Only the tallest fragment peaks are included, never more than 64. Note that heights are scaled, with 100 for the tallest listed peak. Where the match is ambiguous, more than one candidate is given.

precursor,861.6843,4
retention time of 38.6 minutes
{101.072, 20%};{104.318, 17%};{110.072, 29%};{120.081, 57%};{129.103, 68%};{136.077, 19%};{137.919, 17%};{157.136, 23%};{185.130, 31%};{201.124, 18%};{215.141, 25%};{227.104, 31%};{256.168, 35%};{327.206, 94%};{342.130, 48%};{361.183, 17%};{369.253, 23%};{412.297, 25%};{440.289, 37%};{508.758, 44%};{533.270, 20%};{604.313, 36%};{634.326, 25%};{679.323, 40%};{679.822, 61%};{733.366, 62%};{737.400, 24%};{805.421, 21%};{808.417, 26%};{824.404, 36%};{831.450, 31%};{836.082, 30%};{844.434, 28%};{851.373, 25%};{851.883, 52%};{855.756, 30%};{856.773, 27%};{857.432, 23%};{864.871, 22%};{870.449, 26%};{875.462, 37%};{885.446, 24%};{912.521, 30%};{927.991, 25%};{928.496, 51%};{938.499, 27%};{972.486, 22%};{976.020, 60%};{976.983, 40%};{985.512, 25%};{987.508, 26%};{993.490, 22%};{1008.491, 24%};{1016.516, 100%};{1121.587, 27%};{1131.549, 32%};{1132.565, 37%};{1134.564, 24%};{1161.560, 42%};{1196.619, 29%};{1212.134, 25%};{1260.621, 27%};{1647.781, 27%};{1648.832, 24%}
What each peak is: y6 634.326, y10 1016.516, y10^2 508.758, y11 +D 1131.549, y13^2 +PE 679.323, b2 +IA 185.130, b3 +A 256.168, b4 +A 327.206, b5 +L 440.289, y1-18 129.103, y2-17 201.124, b18-18^2 928.496, a2 157.136, a5 412.297, parent-17^4 857.432, internal PED 342.130, imm(Q) 101.072, imm(F) 120.081, y13^2 isotope 679.822
Peptide call: IAAALPGFVLEQTGRDSFVNPEDPDAVDVAMAK 90%
Modifications: none
Calculated mass: 3442.7079 Da
Precursor mass error: +0.1 ppm
Explained intensity: 39%
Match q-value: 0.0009
Protein: Cob(I)yrinic acid a,c-diamide adenosyltransferase (DEACI_1920, A0A8S0XBI1)
Measured neutral mass: 3442.708 Da
Order not shown by the fragments: I1-A2, P6-N20, P21-E22, P24-V27, D28-K33

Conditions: Material from Acididesulfobacillus acetoxydans was analysed. Sample details: strain: DSM 29876; material: cells; medium: anoxic basal medium with glycerol and yeast extract; time: mid-exponential phase; treatment: nitrate as electron acceptor (20 mM nitrate). Digestion enzyme: trypsin. The measurements used Orbitrap Exploris 480 as the mass spectrometer and HCD for fragmentation.